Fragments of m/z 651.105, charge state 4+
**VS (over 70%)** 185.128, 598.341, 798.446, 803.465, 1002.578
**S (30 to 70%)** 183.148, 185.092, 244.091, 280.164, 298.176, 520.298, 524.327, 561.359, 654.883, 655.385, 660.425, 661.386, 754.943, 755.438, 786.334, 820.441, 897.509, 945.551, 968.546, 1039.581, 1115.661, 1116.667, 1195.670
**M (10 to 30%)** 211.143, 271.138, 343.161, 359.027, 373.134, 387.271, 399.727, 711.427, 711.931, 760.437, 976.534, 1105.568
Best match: GVNEEWAPIPSLLGVAAVHHHLVR
Est. probability: 99%
Modifications: none
Molecular formula: C119H185N35O31
Monoisotopic mass: 2600.3976 Da
Backbone bonds with an ion: 14 of 23
Organism: Nitrospira moscoviensis
Peak assignments: y15(2+) (803.465), y11(2+) (598.341), y6 (798.446), y9 (1039.581), y5 (661.386), internal PI-CO (183.148), internal IPS-H2O (280.164), y4 (524.327), internal IPS (298.176), y8 (968.546), y11 (1195.670), y12(2+) M+1 (655.385), y12(2+) (654.883), internal NE (244.091), y14(2+) M+1 (755.438), y9(2+) (520.298), internal PS (185.092), y14(2+) (754.943), b7 (786.334), y7 (897.509), internal NEE (373.134), y6(2+) (399.727), internal PI (211.143), y13(2+) M+1 (711.931), y3 (387.271), y13(2+) (711.427), internal VNE (343.161), b3 (271.138)

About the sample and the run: The sample originates from Nitrospira moscoviensis. Experimental condition: run type: fraction series; strain: M-1; genome: NZ_CP011801.1; material: cells; medium: NOB mineral salts medium with nitrite; setting: membrane bioreactor, steady state; extract: soluble protein fraction, high pH reversed-phase fractionated; fraction: high pH fraction 8. enzyme=trypsin. The instrument in this experiment was Q Exactive.